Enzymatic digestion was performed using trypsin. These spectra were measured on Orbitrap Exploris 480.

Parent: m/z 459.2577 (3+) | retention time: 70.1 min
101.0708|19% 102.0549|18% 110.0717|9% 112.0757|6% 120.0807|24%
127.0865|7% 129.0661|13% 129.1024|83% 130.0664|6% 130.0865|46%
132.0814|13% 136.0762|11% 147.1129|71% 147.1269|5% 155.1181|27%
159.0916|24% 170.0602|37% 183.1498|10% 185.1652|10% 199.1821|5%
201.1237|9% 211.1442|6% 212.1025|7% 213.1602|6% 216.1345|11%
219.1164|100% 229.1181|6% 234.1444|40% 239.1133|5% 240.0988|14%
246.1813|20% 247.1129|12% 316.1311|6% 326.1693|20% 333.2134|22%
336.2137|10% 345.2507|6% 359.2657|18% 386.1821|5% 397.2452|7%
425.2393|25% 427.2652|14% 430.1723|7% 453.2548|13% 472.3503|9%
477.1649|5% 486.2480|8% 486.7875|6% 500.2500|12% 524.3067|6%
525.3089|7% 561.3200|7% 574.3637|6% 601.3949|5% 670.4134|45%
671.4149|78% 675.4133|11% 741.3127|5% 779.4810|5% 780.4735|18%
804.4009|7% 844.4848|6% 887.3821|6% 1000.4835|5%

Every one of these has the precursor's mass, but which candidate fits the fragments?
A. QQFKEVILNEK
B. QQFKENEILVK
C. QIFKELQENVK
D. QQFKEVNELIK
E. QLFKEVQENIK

Option: B; peptide: QQFKENEILVK. For the b and y ions, the match counts are 3 for A, 7 for B, 2 for C, 3 for D and 1 for E.

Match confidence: 99%
Fragment assignments: 101.07 = a1, 102.05 = imm E, 120.08 = imm F, 129.10 = y1-H2O, 130.09 = y1-NH3, 147.11 = y1, 239.11 = b2-H2O, 240.10 = b2-NH3, 246.18 = y2, 359.27 = y3, 386.18 = b3-H2O, 453.25 = p-H2O+++, 472.35 = y4, 486.79 = y8++, 500.25 = b8-H2O++, 601.39 = y5, 844.48 = y7, 887.38 = b7-NH3, 1000.48 = b8-NH3